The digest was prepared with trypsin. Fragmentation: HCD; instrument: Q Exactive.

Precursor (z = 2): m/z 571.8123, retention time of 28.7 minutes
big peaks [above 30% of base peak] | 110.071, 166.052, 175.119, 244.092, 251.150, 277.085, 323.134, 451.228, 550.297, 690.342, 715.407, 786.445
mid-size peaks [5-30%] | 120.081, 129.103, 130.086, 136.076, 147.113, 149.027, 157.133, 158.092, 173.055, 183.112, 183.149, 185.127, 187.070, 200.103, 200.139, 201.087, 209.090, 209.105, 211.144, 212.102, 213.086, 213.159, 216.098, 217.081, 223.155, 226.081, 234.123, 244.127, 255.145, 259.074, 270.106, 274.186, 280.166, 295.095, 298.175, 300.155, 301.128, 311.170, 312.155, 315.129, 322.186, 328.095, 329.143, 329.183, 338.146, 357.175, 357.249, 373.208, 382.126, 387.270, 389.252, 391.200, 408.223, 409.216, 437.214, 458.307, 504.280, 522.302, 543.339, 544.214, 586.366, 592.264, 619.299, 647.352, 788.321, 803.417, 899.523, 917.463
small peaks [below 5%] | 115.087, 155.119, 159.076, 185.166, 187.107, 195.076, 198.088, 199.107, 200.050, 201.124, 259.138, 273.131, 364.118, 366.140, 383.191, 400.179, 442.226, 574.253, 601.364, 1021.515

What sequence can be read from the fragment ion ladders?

Precursor (2+) at m/z 571.8123: neutral mass 1141.610 Da.

From the C-terminus, the y series, with water plus one proton (19.018) as its origin:
y1 175.119: +156.101 = R
y2 274.186: +99.067 = V
y3 387.270: +113.084 = L/I
y4 458.307: +71.037 = A
y5 586.366: +128.059 = Q
y6 715.407: +129.041 = E
y7 786.445: +71.038 = A
y8 899.523: +113.078 = L/I
From: last y ion; to: whole peptide (MH+); difference: 243.09 = a gap consistent with D + Q, or E + N, or G + W

b ions: N-terminus first, starting mass one proton (1.007):
b2 173.055: +172.048 = a gap consistent with D + G
b3 244.092: +71.037 = A
b4 357.175: +113.083 = L/I

Putting the steps together: <gap 172.048>ALAEQALVR. This is not a full sequence. Mass does not tell L from I, so L stands for either.

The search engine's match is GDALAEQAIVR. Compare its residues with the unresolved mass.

172.048 Da is GD, whose residues add up to 172.048.
Its calculated mass is 1141.609 Da, and the precursor gives 1141.610.

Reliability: 0.99
Fragment ions: 158.09 y1-17, 173.06 b2, 175.12 y1, 216.10 a3, 226.08 b3-18, 244.09 b3, 274.19 y2, 300.16 internal DAL, 329.14 internal AEQ, 329.18 a4, 357.18 b4, 387.27 y3, 400.18 internal AEQA, 442.23 internal LAEQ, 458.31 y4, 586.37 y5, 715.41 y6, 786.45 y7, 899.52 y8